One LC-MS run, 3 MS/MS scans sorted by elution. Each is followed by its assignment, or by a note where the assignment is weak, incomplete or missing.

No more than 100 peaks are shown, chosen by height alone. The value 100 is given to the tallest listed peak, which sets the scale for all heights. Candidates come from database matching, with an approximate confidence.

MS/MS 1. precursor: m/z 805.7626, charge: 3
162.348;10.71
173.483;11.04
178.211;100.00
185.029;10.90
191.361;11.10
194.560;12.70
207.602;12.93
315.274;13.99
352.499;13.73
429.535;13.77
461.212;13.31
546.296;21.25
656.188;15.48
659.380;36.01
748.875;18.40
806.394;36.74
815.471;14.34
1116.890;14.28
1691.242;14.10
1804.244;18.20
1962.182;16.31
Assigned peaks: no ion series assigned
Assignment: unassigned

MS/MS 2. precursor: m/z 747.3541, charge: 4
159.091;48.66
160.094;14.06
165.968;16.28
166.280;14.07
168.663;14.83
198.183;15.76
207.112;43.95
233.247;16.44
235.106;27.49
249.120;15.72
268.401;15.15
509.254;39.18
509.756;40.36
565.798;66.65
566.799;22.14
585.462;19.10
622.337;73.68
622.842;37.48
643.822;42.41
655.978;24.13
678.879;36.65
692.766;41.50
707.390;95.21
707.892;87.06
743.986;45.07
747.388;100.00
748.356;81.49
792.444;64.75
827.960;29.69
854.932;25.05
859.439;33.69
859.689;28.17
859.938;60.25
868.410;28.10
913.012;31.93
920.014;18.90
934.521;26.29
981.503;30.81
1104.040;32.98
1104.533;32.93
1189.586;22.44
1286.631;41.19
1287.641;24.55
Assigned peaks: 159.091 -> imm W, 160.094 -> imm W M+1, 207.112 -> a2, 235.106 -> b2, 643.822 -> y11^2+, 868.410 -> y7, 981.503 -> y8, 1286.631 -> y11, 1287.641 -> y11 M+1
Assignment: YAWWNNHC(+57.02)VVDAAIGTFIEYGTKDR
Chance of being right: 0.60

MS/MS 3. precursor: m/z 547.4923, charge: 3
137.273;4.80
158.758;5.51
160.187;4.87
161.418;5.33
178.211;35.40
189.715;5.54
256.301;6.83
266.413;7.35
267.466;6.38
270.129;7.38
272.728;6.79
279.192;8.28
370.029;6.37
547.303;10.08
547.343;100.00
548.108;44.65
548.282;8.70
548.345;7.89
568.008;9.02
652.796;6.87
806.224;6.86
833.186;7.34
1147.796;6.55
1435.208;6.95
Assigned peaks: no ion series assigned
Assignment: no confident match

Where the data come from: Organism(s): Mycolicibacterium smegmatis. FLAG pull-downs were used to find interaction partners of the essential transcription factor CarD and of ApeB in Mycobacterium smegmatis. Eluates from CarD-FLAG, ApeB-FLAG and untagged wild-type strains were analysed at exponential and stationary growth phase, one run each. Sample details: material: cells; genotype: ApeB-FLAG; treatment: anhydrotetracycline induction; dose: 10 ng/mL anhydrotetracycline; time: stationary phase (24 h); medium: Middlebrook 7H9 with 0.2% glycerol and 0.05% Tween 80; extract: anti-FLAG immunoprecipitation eluate. Digest: trypsin. Instrument: Orbitrap Fusion Lumos (fragmentation by HCD).